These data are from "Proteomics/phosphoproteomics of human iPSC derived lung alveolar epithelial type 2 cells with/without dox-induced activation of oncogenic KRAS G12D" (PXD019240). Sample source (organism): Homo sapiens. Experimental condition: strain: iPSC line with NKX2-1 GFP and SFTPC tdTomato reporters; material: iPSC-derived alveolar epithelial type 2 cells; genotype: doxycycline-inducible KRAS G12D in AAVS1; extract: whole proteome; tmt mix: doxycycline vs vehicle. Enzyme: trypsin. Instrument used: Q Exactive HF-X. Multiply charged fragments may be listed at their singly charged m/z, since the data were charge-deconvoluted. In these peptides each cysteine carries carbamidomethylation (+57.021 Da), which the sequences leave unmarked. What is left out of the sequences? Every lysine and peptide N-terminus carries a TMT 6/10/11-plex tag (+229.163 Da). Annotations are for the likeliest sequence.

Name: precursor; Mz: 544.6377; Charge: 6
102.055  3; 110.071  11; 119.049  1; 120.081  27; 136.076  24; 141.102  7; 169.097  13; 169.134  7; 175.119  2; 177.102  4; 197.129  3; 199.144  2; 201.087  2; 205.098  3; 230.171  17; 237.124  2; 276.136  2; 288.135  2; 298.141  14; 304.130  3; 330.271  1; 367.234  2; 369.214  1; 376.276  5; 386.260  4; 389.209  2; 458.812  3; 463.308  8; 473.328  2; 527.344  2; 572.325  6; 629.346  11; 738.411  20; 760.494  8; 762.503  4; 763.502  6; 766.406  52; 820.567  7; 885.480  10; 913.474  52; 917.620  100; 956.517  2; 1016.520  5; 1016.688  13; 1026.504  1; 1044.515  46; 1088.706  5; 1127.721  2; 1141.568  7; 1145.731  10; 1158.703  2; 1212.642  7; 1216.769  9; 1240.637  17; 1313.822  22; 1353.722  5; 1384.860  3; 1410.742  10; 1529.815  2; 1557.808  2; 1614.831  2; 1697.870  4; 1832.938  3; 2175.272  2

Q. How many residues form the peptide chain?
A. A total of 24 residues.

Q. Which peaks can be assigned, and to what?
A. 376.276 is y1 +K; 463.308 is y2 +S; 820.567 is y3 +K; 917.620 is y4 +P; 1016.688 is y5 +V; 1145.731 is y6 +E; 1216.769 is y7 +A; 1313.822 is y8 +P; 1384.860 is y9 +A; 572.325 is b3 +LND; 629.346 is b4 +G; 766.406 is b5 +H; 913.474 is b6 +F; 1044.515 is b7 +M; 1141.568 is b8 +P; 1240.637 is b9 +V; 1353.722 is b10 +L; 1410.742 is b11 +G; 1557.808 is b12 +F; 1614.831 is b13 +G; 1127.721 is y6-H2O; 1026.504 is b7-H2O; 1697.870 is b14-H2O; 738.411 is a5; 885.480 is a6; 1016.520 is a7; 1212.642 is a9; 1529.815 is a12; 141.102 is int AP-CO; 169.097 is int AP; 169.134 is int PV-CO; 177.102 is int GF-CO; 197.129 is int PV; 201.087 is int AE; 205.098 is int GF; 298.141 is int PAE; 367.234 is int PVLG; 102.055 is imm. E; 110.071 is imm. H; 120.081 is imm. F; 136.076 is imm. Y; 230.171 is intact tag

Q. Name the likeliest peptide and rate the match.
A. LNDGHFMPVLGFGTYAPAEVPKSK (prob. 99%)

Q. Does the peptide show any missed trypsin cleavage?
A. missed=1; after K22.

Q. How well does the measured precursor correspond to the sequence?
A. Using the theoretical m/z of 544.6378, one obtains an error of -0.1 ppm.

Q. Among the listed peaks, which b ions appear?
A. b3, b4, b5, b6, b7, b8, b9, b10, b11, b12 and b13.